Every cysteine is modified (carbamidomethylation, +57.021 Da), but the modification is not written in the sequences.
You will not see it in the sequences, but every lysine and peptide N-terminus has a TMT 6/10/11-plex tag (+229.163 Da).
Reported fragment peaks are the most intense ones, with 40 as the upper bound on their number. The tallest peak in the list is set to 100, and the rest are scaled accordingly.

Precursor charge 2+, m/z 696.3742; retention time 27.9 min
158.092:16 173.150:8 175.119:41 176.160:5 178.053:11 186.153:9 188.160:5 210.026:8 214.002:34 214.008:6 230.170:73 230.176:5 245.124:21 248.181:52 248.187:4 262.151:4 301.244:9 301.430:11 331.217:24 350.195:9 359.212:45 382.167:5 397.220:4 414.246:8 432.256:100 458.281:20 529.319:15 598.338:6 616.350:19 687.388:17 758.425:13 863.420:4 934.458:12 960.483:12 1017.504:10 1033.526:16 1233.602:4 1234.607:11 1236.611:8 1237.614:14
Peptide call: EVASAASDGLSR, probability 99%
Modified residues: only the fixed ones | Formula: C54[13C]4H99N16[15N]O22 | Theoretical neutral mass: 1390.7255 Da | Error: +6.0 ppm | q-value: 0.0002 | Protein match: Pleckstrin homology domain-containing family O member 2 (Plekho2, Q8K124) | Taxon: Mus musculus | Neutral mass: 1390.734 Da | Stretches of unproven order: S7-D8
Ion assignments: y1-NH3 at 158.092; y1 at 175.119; intact tag at 230.170; y2-NH3 at 245.124; y2 at 262.151; a1 at 331.217; b1 at 359.212; y4-H2O at 414.246; y4 at 432.256; b2 at 458.281; b3 at 529.319; b4-H2O at 598.338; b4 at 616.350; b5 at 687.388; b6 at 758.425; y9 at 863.420; y10 at 934.458; b8 at 960.483; b9 at 1017.504; y11 at 1033.526

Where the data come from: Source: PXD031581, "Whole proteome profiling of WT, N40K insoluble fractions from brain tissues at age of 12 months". The sample is from Mus musculus. Conditions of this sample: run type: fraction series; material: hippocampus; time: 12 months of age; extract: RIPA-insoluble fraction (8 M urea, 2% SDS); tmt mix: wild type and N40K transgenic; fraction: 25. The enzyme used for digestion was trypsin. For these measurements the instrument was Q Exactive HF and fragmentation was done by HCD.